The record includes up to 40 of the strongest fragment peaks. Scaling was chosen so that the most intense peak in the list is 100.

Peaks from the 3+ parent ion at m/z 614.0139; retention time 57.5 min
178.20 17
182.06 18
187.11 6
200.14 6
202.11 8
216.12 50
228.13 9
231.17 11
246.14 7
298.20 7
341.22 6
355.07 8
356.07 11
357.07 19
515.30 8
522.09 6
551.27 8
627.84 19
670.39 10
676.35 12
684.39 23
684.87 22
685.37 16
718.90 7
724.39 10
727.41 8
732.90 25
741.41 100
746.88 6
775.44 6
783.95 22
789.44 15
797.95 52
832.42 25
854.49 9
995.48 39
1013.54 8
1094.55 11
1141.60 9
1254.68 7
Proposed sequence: ASDNLRKEVQLINIIN
Probability: 90%
Mods: none | Chemical formula: C79H138N24O26 | Intensity explained: 43% | Residues the ladder does not order: A1-V9
Peak identities: b13++ 741.41, b14++ 797.95, b13-NH3++ 732.90, b12++ 684.39, b11++ 627.84, b14-NH3++ 789.44, b15++ 854.49, b10 1141.60, y2-H2O 228.13, b9 1013.54, y2 246.14, b11 1254.68, y3-H2O 341.22

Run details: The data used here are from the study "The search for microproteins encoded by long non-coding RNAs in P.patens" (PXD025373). Taxonomy: Physcomitrium patens. Sample conditions: material: gametophore; extract: endogenous peptides. Protease digestion: not performed. Instrument: Q Exactive HF, HCD.